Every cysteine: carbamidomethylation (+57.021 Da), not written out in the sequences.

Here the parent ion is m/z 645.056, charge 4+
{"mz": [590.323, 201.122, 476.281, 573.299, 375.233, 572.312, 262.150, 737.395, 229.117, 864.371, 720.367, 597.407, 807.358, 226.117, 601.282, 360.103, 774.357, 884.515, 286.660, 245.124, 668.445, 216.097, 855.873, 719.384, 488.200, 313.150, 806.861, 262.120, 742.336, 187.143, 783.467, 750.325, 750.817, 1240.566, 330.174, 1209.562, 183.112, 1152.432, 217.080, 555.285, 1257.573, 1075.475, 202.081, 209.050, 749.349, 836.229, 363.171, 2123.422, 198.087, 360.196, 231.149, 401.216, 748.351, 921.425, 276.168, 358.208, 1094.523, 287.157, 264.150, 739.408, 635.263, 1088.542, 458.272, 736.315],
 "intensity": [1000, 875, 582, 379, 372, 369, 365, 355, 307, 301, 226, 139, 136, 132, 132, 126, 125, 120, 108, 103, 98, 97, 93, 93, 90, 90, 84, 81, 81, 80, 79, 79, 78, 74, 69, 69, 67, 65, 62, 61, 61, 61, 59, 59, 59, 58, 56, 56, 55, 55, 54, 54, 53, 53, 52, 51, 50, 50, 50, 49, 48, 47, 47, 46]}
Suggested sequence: DLSNKSEMSTFKDEDIFNTISR
Probability: 0.99
Other contenders: none found
Chemical formula: C109H173N29O41S
Theoretical neutral mass: 2576.2064 Da
Share of listed intensity explained: 74%
Bonds covered: 11 of 21
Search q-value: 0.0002
From protein: Putative dihem cytochrome c (NITMOv2_0741, A0A0K2G990)
Position in protein: 68-89
Organism: Nitrospira moscoviensis
Interpreted peaks: int. NT-H2O 198.087; a2 201.122; int. SN 202.081; int. NT 216.097; int. SE 217.080; b2 229.117; y2-NH3 245.124; y2 262.150; int. FK 276.168; y5-H2O^2 286.660; int. SNK 330.174; y3-NH3 358.208; int. DED 360.103; y6-H2O^2 360.196; y3 375.233; y4-H2O 458.272; y4 476.281; int. KDED 488.200; y5-H2O 572.312; y5-NH3 573.299; y5 590.323; y6-H2O 719.384; y6-NH3 720.367; y6 737.395; b13^2 742.336; b7 774.357; b14^2 806.861; b14^2 iso1 807.358; b15^2 864.371; b10-H2O 1075.475; y10 1209.562

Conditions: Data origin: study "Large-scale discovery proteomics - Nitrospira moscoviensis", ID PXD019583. The sample derives from Nitrospira moscoviensis. Conditions of this sample: run type: fraction series; strain: M-1; genome: NZ_CP011801.1; material: cells; medium: NOB mineral salts medium with nitrite; setting: membrane bioreactor, steady state; extract: soluble protein fraction, high pH reversed-phase fractionated; fraction: high pH fraction 5. Protein digestion was performed with trypsin. Analysis was carried out on Q Exactive.